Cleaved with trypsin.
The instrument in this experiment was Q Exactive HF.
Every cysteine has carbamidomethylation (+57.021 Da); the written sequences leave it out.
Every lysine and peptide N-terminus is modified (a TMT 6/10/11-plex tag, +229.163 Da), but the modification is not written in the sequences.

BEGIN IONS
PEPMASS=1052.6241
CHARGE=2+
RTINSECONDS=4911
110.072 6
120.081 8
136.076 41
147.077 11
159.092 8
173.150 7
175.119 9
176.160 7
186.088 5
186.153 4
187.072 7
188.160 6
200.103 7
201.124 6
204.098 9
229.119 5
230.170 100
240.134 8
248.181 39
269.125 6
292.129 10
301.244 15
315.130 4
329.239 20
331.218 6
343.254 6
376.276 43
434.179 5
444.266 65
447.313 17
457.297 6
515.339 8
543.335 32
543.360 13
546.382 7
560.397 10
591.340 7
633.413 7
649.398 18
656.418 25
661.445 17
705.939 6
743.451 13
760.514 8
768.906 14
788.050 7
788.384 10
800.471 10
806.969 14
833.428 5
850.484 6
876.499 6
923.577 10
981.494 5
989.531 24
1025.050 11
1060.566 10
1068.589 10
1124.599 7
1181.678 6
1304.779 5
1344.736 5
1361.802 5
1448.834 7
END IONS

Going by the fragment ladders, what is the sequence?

Taking the precursor at m/z 1052.6241 with its charge of 2+, we get a neutral mass of 2103.234 Da.

y series, read from the C-terminus, beginning at water plus a proton (19.018):
y1 376.276: +357.258 = K(+229.16)
y2 447.313: +71.037 = A
y3 560.397: +113.084 = L/I
y4 661.445: +101.048 = T
y5 760.514: +99.069 = V
y6 923.577: +163.063 = Y
y 1304.779: +381.202 = an unread stretch
y 1361.802: +57.023 = G
y 1448.834: +87.032 = S
Spacing between the final y ion and MH+: 655.41 = an unread stretch

b ladder from the N-terminus, baseline proton = 1.007:
b1 329.239: +328.232 = V with the terminal +229.16
b2 444.266: +115.027 = D
b3 543.335: +99.069 = V
b4 656.418: +113.083 = L/I
b5 743.451: +87.033 = S
b6 800.471: +57.020 = G
b 1068.589: +268.118 = maybe H + M; order not shown
b 1181.678: +113.089 = L/I
b 1344.736: +163.058 = Y

That gives VDVLSG[268.118]LYVTLAK; these steps do not settle the rest. Any L could be I.

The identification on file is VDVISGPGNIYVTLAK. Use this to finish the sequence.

PGN weighs 268.117, for the gap of 268.118.
Its calculated mass is 2103.235 Da, and the precursor gives 2103.234.

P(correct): 99%
Peak labels: cleaved tag = 230.170, b2+ = 444.266, y1+ = 376.276, Y immonium = 136.076, b3+ = 543.335, b4+ = 656.418, b1+ = 329.239, y4+ = 661.445, y2+ = 447.313, a1+ = 301.244, b5+ = 743.451, y6+ = 923.577, b9+ = 1068.589, y3+ = 560.397, b6+ = 800.471, y5+ = 760.514, a3+ = 515.339, y12+ = 1448.834, int(IS) = 201.124, b10+ = 1181.678, int(PGN) = 269.125, y11+ = 1361.802, y10+ = 1304.779, b11+ = 1344.736